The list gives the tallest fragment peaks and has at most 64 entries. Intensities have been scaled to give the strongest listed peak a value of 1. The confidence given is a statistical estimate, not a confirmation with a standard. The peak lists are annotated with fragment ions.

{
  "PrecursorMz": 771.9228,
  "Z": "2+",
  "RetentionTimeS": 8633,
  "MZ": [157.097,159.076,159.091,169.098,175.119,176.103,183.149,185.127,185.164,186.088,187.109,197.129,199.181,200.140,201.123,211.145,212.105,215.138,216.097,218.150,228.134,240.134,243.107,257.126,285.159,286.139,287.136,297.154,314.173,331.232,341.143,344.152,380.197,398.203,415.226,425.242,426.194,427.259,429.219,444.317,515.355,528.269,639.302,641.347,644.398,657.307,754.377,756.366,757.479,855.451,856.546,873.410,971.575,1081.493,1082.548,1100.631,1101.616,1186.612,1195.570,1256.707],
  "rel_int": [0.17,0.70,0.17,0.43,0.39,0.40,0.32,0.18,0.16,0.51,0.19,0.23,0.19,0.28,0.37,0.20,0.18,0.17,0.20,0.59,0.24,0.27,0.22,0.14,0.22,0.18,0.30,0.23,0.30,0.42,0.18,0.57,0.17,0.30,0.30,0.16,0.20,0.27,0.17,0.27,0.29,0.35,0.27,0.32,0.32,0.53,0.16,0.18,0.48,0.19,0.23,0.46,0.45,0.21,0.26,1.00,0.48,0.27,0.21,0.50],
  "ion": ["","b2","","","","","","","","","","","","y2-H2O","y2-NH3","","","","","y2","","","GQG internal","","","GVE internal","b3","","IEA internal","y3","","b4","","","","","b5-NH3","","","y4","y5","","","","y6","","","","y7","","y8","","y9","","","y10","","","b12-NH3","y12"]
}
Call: TGQGVEDVIEALIAK (0.99)
Modified residues: none
Formula: C67H115N17O24
Calculated monoisotopic mass: 1541.8301 Da
Share of listed intensity explained: 43%
Organism: Cupriavidus metallidurans
Order taken from the database: T1-G2, A14-K15

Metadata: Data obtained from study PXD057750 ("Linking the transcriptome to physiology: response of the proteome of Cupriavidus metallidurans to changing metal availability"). The sample is from Cupriavidus metallidurans CH34. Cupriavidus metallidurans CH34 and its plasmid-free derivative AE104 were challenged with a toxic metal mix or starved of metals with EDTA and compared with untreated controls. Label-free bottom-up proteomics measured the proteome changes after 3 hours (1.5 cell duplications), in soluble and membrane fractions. Experimental condition: medium: Tris-buffered mineral salt medium with sodium gluconate. Protein digestion was performed with trypsin. Peptides were fragmented with HCD and the spectra were recorded on Orbitrap Exploris 480.